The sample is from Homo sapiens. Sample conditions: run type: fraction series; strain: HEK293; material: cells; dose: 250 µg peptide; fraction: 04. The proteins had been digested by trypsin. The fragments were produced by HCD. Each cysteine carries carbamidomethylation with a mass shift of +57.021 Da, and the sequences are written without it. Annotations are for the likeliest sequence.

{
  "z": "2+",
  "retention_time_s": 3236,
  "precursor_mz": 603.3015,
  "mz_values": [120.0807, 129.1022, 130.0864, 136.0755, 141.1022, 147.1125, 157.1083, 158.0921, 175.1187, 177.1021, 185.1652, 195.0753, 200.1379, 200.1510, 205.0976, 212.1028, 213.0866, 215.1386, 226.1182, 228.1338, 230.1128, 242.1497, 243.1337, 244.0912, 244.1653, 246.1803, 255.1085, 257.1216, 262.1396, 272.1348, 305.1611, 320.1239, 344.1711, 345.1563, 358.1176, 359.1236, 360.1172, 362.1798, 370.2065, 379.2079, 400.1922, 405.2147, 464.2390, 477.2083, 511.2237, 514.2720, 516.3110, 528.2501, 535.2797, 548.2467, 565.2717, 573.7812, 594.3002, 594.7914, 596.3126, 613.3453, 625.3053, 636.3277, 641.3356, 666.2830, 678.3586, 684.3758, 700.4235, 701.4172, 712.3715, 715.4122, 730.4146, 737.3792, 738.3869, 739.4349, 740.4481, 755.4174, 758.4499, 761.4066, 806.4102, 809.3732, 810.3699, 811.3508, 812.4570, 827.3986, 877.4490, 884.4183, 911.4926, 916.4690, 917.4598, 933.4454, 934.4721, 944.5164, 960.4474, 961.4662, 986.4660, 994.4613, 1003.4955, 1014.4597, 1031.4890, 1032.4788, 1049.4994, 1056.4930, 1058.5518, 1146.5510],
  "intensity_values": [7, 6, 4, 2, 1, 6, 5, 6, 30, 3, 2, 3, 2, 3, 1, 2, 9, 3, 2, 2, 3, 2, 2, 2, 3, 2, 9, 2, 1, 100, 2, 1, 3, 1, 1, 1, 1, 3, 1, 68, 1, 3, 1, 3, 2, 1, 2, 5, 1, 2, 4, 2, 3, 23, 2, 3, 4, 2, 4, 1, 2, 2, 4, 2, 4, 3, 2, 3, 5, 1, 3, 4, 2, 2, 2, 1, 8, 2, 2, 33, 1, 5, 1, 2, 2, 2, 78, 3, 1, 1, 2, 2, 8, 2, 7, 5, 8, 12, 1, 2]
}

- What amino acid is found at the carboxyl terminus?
  Residue: arginine (R).

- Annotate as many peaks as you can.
  175.1187,y1+
379.2079,y3+
565.2717,y5+
678.3586,y6+
806.4102,y7+
877.4490,y8+
934.4721,y9+
1049.4994,y10+
272.1348,b2+
400.1922,b4+
528.2501,b5+
641.3356,b6+
712.3715,b7+
827.3986,b8+
884.4183,b9+
1031.4890,b10+
157.1083,y1-H2O+
158.0921,y1-NH3+
305.1611,y2-NH3+
362.1798,y3-NH3+
477.2083,y4-NH3+
548.2467,y5-NH3+
916.4690,y9-H2O+
1032.4788,y10-NH3+
255.1085,b2-NH3+
511.2237,b5-NH3+
810.3699,b8-NH3+
1014.4597,b10-NH3+
684.3758,a7+
1003.4955,a10+
594.3002,precursor-H2O++
594.7914,precursor-NH3++
177.1021,int(GF-CO)
205.0976,int(GF)
242.1497,int(QI)
244.0912,int(N[+0.9840]GA)
257.1216,int(GAQ)
320.1239,int(DGF)
370.2065,int(GAQI)
120.0807,imm F

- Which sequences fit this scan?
  RN[+0.9840]GAQIADGFR (99%)

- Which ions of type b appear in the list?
  b2, b4, b5, b6, b7, b8, b9 and b10.